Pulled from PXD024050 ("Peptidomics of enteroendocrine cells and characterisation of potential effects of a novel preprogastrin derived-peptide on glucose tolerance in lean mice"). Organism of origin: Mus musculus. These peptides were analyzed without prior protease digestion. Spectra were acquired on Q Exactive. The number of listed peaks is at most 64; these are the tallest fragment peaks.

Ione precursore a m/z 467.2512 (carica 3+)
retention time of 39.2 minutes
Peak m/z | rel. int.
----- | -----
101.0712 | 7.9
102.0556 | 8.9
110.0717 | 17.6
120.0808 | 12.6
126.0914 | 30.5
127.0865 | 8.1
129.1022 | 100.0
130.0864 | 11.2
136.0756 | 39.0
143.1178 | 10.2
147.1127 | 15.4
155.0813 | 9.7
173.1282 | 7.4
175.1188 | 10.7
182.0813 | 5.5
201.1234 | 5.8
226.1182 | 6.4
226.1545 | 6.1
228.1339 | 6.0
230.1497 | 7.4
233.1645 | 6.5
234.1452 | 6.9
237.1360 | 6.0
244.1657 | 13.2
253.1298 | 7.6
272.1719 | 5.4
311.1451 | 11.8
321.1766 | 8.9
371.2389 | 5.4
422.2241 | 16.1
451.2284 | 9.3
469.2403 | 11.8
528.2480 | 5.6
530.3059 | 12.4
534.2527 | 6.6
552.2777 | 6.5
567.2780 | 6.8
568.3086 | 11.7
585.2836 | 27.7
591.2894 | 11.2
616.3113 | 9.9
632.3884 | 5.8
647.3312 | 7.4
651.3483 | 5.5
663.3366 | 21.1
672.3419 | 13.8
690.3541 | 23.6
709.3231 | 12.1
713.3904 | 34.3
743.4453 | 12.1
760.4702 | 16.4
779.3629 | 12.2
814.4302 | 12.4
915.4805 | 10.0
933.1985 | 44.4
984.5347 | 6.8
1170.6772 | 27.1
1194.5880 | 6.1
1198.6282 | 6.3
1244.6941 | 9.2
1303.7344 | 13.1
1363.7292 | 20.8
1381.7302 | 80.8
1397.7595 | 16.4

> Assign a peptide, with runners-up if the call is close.
EGTKAVTKYTSSK
Certainty: firm, 99%

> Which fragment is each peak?
102.0556 (a1); 129.1022 (y1-H2O); 130.0864 (y1-NH3); 136.0756 (imm. Y); 147.1127 (y1); 234.1452 (y2); 321.1766 (y3); 422.2241 (y4); 469.2403 (b5-H2O); 567.2780 (y5-H2O); 568.3086 (b6-H2O); 585.2836 (y5); 814.4302 (y7); 984.5347 (y9)

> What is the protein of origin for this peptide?
H2B.U histone 2 (H2bu2, Q9D2U9), residues 114 to 126; the same sequence is also encoded elsewhere (other genes: 10).